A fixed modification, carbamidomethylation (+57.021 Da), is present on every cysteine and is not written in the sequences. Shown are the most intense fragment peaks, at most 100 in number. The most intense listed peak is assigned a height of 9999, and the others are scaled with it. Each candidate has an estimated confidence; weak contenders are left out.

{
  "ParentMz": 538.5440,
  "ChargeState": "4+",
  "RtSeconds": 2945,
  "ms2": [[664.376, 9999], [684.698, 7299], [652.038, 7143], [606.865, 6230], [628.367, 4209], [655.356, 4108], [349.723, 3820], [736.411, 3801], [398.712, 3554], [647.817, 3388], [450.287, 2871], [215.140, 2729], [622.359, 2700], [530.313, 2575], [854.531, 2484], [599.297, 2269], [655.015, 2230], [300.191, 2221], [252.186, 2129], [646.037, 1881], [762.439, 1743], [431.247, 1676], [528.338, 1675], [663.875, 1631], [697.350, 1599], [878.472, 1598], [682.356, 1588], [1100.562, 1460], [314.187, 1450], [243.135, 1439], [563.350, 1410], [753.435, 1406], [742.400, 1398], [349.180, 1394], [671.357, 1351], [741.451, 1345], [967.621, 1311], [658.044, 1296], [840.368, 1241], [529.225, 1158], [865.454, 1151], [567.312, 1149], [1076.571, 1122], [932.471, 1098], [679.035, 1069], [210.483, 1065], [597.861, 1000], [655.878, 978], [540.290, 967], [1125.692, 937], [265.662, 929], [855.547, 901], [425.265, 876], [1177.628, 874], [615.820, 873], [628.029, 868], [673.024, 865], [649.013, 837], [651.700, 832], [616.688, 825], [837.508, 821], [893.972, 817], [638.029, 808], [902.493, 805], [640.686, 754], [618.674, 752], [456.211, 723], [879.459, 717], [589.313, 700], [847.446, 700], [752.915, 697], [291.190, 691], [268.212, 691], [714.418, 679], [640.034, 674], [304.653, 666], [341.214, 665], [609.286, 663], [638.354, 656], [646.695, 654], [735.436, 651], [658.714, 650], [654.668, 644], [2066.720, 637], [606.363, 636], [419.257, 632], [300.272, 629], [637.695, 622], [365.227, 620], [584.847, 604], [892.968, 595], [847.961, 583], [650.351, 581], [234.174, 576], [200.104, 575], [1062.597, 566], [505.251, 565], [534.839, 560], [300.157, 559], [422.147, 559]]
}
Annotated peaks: y2 = 252.186 | y4 = 450.287 | y6 = 741.451 | y7 = 854.531 | y8 = 967.621 | y9++ = 534.839 | y10 = 1125.692 | y10++ = 563.350 | y11++ = 606.865 | y12++ = 664.376 | y14++ = 762.439 | y18+++ = 684.698 | y2-H2O = 234.174 | y7-NH3 = 837.508 | y7-NH3++ = 419.257 | y11-H2O++ = 597.861 | y14-H2O++ = 753.435 | b5-H3PO4 = 530.313 | b5-H3PO4++ = 265.662 | b6-H3PO4++ = 314.187 | b13-NH3++ = 697.350 | internal-PTT = 300.157 | internal-PVDSG = 456.211 | internal-AQR(+6)S(ph) = 529.225
Top candidate: VAQR(+6)S(ph)PVDSGTILR(+6)EPTTK(+4)
Certainty: secure
Chemical formula: C75[13C]12H148[2H]4N27O33P
Monoisotopic mass: 2150.1437 Da
Precursor error: +1.5 ppm
Bond coverage: 11 of 18
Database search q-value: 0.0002
Protein match: Centromere protein F (CENPF, P49454)
Position in protein: 3050-3068
Taxon: Homo sapiens
Neutral mass: 2150.147 Da
Residues the ladder does not order: A2-S5, P6-V7, R14-E15, P16-T17, T18-K19

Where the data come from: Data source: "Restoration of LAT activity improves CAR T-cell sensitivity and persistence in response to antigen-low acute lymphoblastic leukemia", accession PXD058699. The sample was obtained from Homo sapiens. Conditions of this sample: strain: Jurkat (CD22BBz CAR clone) co-incubated with NALM6; material: cells; time: 15 min co-incubation; extract: phosphopeptides (TiO2 and Fe-NTA enrichment); fraction: high pH fraction 5. Protein cleavage by trypsin. Spectra were recorded on Q Exactive HF-X using HCD fragmentation.